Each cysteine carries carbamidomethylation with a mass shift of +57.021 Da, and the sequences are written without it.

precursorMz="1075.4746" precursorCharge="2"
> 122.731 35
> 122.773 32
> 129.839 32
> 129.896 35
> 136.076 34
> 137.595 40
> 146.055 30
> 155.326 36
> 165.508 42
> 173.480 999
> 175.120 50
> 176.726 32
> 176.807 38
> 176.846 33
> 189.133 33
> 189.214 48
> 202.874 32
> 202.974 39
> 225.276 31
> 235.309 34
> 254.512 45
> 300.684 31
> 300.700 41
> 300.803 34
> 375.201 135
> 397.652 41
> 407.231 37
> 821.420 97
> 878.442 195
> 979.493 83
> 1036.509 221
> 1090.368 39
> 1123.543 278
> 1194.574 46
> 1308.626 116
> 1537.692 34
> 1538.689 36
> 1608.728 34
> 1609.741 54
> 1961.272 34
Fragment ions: 175.120 y1 +R, 375.201 y3 +AE, 821.420 y7, 878.442 y8 +G, 979.493 y9 +T, 1036.509 y10 +G, 1123.543 y11 +S, 1194.574 y12 +A, 1308.626 y13 +N, 1537.692 y15 +ND, 1608.728 y16 +A, 136.076 imm(Y), 1538.689 y15+i, 1609.741 y16+i
Best hit: SGYSFANDNASGTGPYSVAER (0.99)
Chemical formula: C91H132N26O35; Mass error: -0.1 ppm; Explained intensity: 43%; Backbone bonds with an ion: 11 of 20; Protein: Oligopeptide/dipeptide ABC transporter, periplasmic oligopeptide/dipeptide-binding protein (DVU_0169, Q72FP4); Position in protein: 181-201; Organism: Nitratidesulfovibrio vulgaris; Measured neutral mass: 2148.935 Da

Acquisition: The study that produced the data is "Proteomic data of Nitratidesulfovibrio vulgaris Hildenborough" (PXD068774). This one is from Nitratidesulfovibrio vulgaris str. Hildenborough. Sample details: strain: Hildenborough DSM 644; material: whole cell pellet; treatment: no sulfamethoxazole; dose: 0 µM; medium: hydrogen, acetate, sulfate; time: day 31, late stationary phase; extract: tryptic digest of crude extract. Digestion enzyme: trypsin. Recorded with HCD fragmentation (instrument: Orbitrap Fusion).